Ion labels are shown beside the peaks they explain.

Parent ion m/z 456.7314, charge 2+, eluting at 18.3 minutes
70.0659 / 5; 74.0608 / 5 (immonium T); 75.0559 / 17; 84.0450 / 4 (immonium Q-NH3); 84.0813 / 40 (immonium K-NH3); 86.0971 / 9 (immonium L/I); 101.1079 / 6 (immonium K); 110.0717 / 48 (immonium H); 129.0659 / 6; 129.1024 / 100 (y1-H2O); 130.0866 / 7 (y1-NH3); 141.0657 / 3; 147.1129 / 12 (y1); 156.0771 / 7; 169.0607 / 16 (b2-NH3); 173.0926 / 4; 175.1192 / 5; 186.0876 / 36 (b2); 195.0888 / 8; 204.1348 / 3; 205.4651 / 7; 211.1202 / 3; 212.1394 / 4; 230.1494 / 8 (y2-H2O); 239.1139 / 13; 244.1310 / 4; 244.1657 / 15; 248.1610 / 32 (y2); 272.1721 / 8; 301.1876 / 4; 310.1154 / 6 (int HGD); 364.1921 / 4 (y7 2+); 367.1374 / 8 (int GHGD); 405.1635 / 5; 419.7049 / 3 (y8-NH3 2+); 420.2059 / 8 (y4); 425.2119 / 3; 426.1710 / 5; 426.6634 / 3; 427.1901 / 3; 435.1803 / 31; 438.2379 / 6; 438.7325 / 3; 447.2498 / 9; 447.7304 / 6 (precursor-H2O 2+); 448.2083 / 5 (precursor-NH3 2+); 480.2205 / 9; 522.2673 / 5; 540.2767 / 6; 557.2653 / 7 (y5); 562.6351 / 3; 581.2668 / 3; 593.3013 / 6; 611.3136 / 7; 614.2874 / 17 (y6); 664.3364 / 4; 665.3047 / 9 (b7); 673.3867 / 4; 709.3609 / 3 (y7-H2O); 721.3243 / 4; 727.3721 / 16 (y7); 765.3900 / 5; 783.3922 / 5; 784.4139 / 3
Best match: GQLGHGDTK
ID confidence: almost certain
Monoisotopic mass: 911.4461 Da; Intensity explained: 63%; Backbone bonds with an ion: 6 of 8; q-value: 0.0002; Order not fixed by the main ion series: G1-Q2, G6-D7

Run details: The sample was taken from Homo sapiens. Sample details: material: cells; extract: anti-Flag immunoprecipitation. The peptides come from proteins digested with trypsin. MS/MS on Q Exactive HF, fragmentation by HCD.